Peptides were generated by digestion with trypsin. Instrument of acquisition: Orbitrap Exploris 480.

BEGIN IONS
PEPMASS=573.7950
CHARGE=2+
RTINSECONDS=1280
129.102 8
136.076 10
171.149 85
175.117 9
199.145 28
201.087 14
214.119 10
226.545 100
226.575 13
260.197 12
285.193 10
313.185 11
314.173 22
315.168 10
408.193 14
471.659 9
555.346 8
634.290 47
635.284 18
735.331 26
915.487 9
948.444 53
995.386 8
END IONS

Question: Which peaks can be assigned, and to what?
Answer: y1-H2O at 129.102, a2 at 171.149, b2 at 199.145, internal VGG at 214.119, a4 at 285.193, b4 at 313.185, internal GGVT at 315.168, y3 at 408.193, y5 at 634.290, y6 at 735.331, y9 at 948.444

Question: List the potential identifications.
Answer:
  VVGGVTPEC[Carbamidomethyl]TK [confident, 99%]

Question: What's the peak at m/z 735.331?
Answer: m/z 735.331 corresponds to y6, i.e. the last 6 residues (TPECTK), charge 1+.